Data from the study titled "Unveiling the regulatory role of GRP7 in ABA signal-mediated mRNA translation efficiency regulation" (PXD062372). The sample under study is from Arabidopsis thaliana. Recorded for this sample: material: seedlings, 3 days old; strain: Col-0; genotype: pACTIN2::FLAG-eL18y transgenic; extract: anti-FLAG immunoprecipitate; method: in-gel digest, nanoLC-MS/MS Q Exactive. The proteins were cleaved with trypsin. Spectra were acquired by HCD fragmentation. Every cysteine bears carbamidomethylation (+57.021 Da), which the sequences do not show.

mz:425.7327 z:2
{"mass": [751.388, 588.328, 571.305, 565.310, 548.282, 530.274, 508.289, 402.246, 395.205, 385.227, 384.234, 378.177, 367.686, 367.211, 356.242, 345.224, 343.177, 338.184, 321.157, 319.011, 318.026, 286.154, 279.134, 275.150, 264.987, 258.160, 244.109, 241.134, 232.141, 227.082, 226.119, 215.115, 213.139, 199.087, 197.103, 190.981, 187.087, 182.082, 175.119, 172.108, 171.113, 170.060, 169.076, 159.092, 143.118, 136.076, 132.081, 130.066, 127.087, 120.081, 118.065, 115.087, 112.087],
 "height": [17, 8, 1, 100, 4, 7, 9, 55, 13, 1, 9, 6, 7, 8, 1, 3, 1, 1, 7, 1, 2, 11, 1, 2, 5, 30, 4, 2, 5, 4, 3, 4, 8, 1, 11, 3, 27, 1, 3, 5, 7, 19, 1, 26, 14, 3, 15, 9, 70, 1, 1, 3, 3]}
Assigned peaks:
m/z 182.082: y1
m/z 338.184: y2
m/z 395.205: y3
m/z 508.289: y4
m/z 565.310: y5
m/z 751.388: y6
m/z 286.154: b2
m/z 343.177: b3
m/z 321.157: y2-NH3
m/z 378.177: y3-NH3
m/z 548.282: y5-NH3
m/z 367.686: y6-NH3²⁺
m/z 258.160: a2
m/z 143.118: internal GI-CO
m/z 171.113: internal GI
m/z 244.109: internal WG
m/z 384.234: internal GIGR
m/z 112.087: Imm-R-NH3
m/z 136.076: Imm-Y
m/z 159.092: Imm-W
Ranking:
- VWGIGRY: 99%
Modified residues: none
Formula: C41H59N11O9
Theoretical neutral mass: 849.4497 Da
Mass error: +1.3 ppm
Matched intensity: 48%
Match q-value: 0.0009
Neutral mass: 849.451 Da